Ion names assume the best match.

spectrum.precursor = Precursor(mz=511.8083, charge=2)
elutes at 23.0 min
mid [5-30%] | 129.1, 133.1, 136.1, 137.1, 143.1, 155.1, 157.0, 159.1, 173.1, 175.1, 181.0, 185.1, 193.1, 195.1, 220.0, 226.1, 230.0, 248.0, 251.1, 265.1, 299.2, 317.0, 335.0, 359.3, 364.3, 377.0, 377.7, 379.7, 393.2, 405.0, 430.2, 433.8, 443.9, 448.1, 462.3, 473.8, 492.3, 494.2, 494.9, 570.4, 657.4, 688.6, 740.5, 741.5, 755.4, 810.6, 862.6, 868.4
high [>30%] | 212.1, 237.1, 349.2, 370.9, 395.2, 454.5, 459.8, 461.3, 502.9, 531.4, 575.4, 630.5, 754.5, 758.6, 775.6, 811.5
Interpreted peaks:
185.1 → y1
395.2 → y3
531.4 → y4
630.5 → y5
758.6 → y6
379.7 → y6(2+)
461.3 → y7(2+)
265.1 → b2
393.2 → b3
492.3 → b4
741.5 → y6-NH3
237.1 → a2
502.9 → precursor-H2O(2+)
136.1 → Y immonium
Putative IDs: {"TYQVK[Label:13C(6)15N(2)]PIR[Label:13C(6)15N(4)]": "99%"}
Modified residues: a heavy SILAC label on K5 and a heavy SILAC label on R8; Monoisotopic mass: 1021.6039 Da; Precursor mass error: -1.8 ppm; Matched intensity: 38%; Bonds covered: 6 of 7; Protein match: Methionine aminopeptidase 2 (METAP2, P50579); Species: Homo sapiens; Precursor neutral mass: 1021.602 Da; Order not shown by the fragments: P6-I7

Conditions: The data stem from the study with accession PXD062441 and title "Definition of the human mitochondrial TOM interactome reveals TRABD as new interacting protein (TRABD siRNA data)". Species sampled: Homo sapiens. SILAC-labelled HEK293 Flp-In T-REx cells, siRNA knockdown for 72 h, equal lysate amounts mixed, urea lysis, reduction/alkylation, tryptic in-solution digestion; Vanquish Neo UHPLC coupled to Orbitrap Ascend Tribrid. The sample was digested using trypsin. Acquisition details: instrument Orbitrap Ascend, fragmentation HCD. MS2 resolution: low (0.5 m/z tolerance).